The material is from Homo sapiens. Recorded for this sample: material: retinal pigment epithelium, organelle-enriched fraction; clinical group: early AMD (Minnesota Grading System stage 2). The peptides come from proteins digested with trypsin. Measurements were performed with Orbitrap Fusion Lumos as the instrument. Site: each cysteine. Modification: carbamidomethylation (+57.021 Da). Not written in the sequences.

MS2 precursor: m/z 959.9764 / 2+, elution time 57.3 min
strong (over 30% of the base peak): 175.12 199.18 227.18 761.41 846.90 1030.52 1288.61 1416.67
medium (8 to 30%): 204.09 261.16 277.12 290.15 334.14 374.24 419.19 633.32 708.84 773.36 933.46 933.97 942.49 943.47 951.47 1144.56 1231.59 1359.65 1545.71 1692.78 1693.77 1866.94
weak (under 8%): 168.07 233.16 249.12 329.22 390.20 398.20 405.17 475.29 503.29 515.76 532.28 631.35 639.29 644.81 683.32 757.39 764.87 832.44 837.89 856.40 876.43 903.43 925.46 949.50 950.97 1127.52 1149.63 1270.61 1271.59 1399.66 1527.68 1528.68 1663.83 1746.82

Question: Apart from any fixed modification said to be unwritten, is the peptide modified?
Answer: No, there is none to report.

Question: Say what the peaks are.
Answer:
y1 175.12
y2 290.15
y3 419.19
y4 532.28
y5 633.32
y6 761.41
y7 876.43
y8 933.46
y9 1030.52
y9++ 515.76
y10 1144.56
y11 1231.59
y12 1288.61
y12++ 644.81
y13 1359.65
y14 1416.67
y14++ 708.84
y15 1545.71
y15++ 773.36
y16 1692.78
y16++ 846.90
y17++ 903.43
b2 227.18
b3 374.24
b6 631.35
y10-NH3 1127.52
y12-H2O 1270.61
y12-NH3 1271.59
y15-NH3 1528.68
y16-H2O++ 837.89
b8-H2O 757.39
a2 199.18
p-H2O++ 950.97
p-NH3++ 951.47
int(LF-CO) 233.16
int(FE-CO) 249.12
int(LF) 261.16
int(FE) 277.12
int(FEG) 334.14
int(LFE) 390.20
int(PGDK) 398.20
int(FEGA) 405.17
y16 isotope 1693.77

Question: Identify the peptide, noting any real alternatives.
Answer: LLFEGAGSNPGDKTLEDR [99%]

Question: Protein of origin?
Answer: V-type proton ATPase subunit d 1 (ATP6V0D1, P61421), residues 276 to 293.

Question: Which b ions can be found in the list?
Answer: b2, b3 and b6.

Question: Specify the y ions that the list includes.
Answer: y1, y2, y3, y4, y5, y6, y7, y8, y9, y10, y11, y12, y13, y14, y15, y16 and y17.

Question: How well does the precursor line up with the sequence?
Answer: The mass error is -2.6 ppm, as the calculated m/z is 959.9789.